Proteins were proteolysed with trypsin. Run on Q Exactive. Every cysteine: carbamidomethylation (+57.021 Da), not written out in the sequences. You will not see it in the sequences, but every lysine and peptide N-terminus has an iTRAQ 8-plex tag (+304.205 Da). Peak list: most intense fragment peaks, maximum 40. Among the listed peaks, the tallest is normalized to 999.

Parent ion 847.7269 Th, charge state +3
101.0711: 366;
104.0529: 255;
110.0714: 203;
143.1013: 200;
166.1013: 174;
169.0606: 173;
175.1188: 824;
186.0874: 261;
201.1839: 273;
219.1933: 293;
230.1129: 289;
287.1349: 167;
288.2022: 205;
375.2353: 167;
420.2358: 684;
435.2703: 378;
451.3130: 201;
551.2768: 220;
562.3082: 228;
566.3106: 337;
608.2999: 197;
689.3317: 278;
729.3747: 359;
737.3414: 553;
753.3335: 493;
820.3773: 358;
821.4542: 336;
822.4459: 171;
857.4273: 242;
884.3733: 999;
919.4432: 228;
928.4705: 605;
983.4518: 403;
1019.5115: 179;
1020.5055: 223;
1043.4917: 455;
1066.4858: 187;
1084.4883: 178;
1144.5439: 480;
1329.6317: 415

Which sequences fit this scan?
DMGEM[+15.9949]VTQGQTDAQYMFLR
Posterior probability: 99%

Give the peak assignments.
101.0711 = imm. Q; 104.0529 = imm. M; 175.1188 = y1; 186.0874 = int. QG; 230.1129 = int. TQ; 287.1349 = int. TQG; 288.2022 = y2; 420.2358 = b1; 435.2703 = y3; 551.2768 = b2; 566.3106 = y4; 608.2999 = b3; 729.3747 = y5; 737.3414 = b4; 820.3773 = b5-CH4SO; 857.4273 = y6; 884.3733 = b5; 919.4432 = b6-CH4SO; 928.4705 = y7; 983.4518 = b6; 1043.4917 = y8; 1066.4858 = b7-H2O; 1084.4883 = b7; 1144.5439 = y9; 1329.6317 = y11